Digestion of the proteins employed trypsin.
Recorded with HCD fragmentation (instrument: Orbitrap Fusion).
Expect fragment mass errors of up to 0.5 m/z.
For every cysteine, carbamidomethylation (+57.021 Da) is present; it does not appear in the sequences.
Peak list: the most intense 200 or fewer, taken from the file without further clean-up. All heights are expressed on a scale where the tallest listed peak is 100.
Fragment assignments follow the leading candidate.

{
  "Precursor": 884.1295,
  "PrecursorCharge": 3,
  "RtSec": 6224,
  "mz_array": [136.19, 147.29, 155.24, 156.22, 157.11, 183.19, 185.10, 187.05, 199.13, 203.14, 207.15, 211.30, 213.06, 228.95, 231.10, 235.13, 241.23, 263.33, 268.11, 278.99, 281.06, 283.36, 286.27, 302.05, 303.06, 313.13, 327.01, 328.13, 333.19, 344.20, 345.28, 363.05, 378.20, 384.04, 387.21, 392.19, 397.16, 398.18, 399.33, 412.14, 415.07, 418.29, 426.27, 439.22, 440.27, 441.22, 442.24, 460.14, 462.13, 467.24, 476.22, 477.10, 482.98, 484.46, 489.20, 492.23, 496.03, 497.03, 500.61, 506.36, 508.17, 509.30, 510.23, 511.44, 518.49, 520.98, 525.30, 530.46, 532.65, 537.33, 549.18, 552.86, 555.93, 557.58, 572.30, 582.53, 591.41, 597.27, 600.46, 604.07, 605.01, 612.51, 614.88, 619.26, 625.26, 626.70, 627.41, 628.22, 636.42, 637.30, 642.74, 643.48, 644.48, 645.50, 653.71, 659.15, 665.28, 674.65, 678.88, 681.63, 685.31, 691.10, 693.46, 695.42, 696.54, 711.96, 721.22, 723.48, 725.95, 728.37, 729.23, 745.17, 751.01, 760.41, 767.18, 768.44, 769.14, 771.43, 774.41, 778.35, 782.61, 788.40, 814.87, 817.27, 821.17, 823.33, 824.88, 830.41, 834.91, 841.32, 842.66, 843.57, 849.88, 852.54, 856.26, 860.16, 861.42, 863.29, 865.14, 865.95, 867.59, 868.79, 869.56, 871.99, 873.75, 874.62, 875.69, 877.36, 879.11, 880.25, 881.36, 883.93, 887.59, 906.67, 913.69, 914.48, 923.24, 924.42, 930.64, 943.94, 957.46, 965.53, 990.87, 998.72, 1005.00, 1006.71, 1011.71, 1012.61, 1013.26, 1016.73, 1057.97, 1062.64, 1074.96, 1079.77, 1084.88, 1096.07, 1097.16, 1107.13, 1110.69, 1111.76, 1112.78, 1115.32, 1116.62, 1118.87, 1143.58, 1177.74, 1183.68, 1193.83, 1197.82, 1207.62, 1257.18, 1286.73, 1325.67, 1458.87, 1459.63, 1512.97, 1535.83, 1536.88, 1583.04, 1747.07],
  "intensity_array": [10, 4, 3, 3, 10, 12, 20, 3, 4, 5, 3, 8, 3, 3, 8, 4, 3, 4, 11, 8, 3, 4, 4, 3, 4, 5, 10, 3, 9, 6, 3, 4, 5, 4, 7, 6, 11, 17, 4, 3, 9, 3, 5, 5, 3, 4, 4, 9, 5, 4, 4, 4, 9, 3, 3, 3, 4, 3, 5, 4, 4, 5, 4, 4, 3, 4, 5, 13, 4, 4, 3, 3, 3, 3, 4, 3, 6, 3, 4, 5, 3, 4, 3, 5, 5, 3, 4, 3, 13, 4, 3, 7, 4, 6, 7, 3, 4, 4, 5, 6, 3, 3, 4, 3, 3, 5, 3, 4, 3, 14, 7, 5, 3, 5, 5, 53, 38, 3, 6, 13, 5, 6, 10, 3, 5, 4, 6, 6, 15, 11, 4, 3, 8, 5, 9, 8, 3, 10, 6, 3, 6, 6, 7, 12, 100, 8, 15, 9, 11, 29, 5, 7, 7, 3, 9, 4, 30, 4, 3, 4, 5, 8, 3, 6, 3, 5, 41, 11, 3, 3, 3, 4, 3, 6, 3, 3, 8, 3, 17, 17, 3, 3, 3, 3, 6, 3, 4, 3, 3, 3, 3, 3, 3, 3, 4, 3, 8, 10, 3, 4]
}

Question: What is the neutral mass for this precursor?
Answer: The m/z less the proton mass (1.00728), all multiplied by 3, is 2649.367 Da.

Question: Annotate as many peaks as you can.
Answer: Imm-Y 136.19; a2 157.11; b2 185.10; b3-H2O 268.11; b3 286.27; y2 333.19; b4-H2O 397.16; b4 415.07; y4 591.41; b6 643.48; y5 728.37; y5 13C 729.23; y13++ 768.44; a7 778.35; y6 841.32; y15++ 873.75; y16++ 923.24; y8 1011.71; y8 13C 1012.61; y9 1110.69; y13 1535.83

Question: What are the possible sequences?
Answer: LATELDYVPLPDNVVGLIHEEWK [high, 99%]

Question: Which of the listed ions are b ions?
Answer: b2, b3, b4 and b6.